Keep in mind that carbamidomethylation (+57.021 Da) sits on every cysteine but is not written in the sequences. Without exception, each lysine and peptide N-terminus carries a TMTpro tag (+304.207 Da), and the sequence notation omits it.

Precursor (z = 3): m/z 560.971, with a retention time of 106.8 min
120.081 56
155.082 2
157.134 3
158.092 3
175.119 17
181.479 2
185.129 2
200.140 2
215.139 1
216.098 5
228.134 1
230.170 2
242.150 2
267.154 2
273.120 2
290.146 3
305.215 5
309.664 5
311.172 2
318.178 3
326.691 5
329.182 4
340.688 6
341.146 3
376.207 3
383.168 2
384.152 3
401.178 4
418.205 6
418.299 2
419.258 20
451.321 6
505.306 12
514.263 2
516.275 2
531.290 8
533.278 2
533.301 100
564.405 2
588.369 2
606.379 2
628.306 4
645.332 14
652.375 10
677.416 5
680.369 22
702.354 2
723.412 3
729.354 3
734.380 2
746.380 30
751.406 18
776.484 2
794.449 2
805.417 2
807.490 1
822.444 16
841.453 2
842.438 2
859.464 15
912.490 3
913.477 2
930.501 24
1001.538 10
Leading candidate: NNFAALTNLQDR
Confidence: 0.99
Elemental formula: C66[13C]7H118N20[15N]2O23
Theoretical neutral mass: 1679.8916 Da
Bonds covered: 11 of 11
Measured neutral mass: 1679.891 Da
Order taken from the database: none
Fragment matches:
120.081,F immonium
157.134,internal AL-CO
158.092,y1-NH3
175.119,y1
185.129,internal AL
200.140,internal NL-CO
215.139,internal LT
216.098,internal TN
228.134,internal NL
242.150,internal LQ
273.120,y2-NH3
290.146,y2
305.215,cleaved tag
311.172,internal LTN-H2O
329.182,internal LTN
401.178,y3-NH3
418.205,y3
419.258,b1
505.306,a2
514.263,y4-NH3
516.275,b2-NH3
531.290,y4
533.301,b2
628.306,y5-NH3
645.332,y5
652.375,a3
680.369,b3
723.412,a4
729.354,y6-NH3
734.380,b4-NH3
746.380,y6
751.406,b4
794.449,a5
805.417,b5-NH3
822.444,b5
841.453,y7-H2O
842.438,y7-NH3
859.464,y7
912.490,y8-H2O
913.477,y8-NH3
930.501,y8
1001.538,y9

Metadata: Organisms in this study: Homo sapiens and Mus musculus. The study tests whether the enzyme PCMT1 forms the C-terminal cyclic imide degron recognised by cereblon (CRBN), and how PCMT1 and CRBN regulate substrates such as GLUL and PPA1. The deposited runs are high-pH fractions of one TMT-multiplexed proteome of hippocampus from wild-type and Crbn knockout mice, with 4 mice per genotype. Experimental condition: run type: fraction series; material: hippocampus; tmt channels: wild type and Crbn knockout mice (4 each); fraction: 14. The protein sample was treated with trypsin for digestion. The spectra come from Orbitrap Eclipse, and fragmentation was by HCD.